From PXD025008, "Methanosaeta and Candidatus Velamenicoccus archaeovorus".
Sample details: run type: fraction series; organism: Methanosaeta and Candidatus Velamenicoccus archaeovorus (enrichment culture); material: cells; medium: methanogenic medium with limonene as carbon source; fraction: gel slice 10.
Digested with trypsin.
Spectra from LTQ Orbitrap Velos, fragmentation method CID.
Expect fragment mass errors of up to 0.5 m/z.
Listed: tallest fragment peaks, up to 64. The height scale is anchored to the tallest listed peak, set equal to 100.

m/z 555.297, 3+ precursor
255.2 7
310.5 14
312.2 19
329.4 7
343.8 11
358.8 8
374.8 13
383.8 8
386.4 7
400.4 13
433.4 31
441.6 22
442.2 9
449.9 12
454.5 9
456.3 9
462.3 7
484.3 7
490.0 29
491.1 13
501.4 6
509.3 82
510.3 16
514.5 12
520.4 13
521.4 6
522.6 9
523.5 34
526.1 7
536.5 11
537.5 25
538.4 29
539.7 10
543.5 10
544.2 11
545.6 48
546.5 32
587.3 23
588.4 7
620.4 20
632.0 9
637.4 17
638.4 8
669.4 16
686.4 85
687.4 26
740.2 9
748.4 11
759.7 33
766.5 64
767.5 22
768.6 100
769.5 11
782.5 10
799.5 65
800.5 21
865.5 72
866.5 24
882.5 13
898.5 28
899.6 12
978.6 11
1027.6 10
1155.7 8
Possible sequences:
#1 KGSEGQVIVEQPQHK: 99%
Modifications: none
Formula: C71H118N22O24
Monoisotopic mass: 1662.8689 Da
Matched intensity: 69%
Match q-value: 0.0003
Precursor neutral mass: 1662.869 Da
Residues whose order the peaks leave open: S3-E4, G5-Q6, P12-H14
Interpreted peaks:
255.2 7 ?
310.5 14 ?
312.2 19 ?
329.4 7 ?
343.8 11 b7^2
358.8 8 ?
374.8 13 ?
383.8 8 y6^2
386.4 7 ?
400.4 13 b8^2
433.4 31 y7^2
441.6 22 ?
442.2 9 b5-NH3
449.9 12 b9^2
454.5 9 ?
456.3 9 ?
462.3 7 ?
484.3 7 ?
490.0 29 y8^2
491.1 13 ?
501.4 6 ?
509.3 82 y4
510.3 16 y4 iso1
514.5 12 b10^2
520.4 13 ?
521.4 6 ?
522.6 9 ?
523.5 34 ?
526.1 7 ?
536.5 11 ?
537.5 25 ?
538.4 29 ?
539.7 10 y9^2
543.5 10 ?
544.2 11 ?
545.6 48 ?
546.5 32 ?
587.3 23 b6
588.4 7 b6 iso1
620.4 20 y5-NH3
632.0 9 y11^2
637.4 17 y5
638.4 8 y5 iso1
669.4 16 b7-NH3
686.4 85 b7
687.4 26 b7 iso1
740.2 9 y13^2
748.4 11 y6-H2O
759.7 33 b14^2
766.5 64 y6
767.5 22 y6 iso1
768.6 100 y14^2
769.5 11 ?
782.5 10 ?
799.5 65 b8
800.5 21 b8 iso1
865.5 72 y7
866.5 24 y7 iso1
882.5 13 ?
898.5 28 b9
899.6 12 b9 iso1
978.6 11 y8
1027.6 10 b10
1155.7 8 b11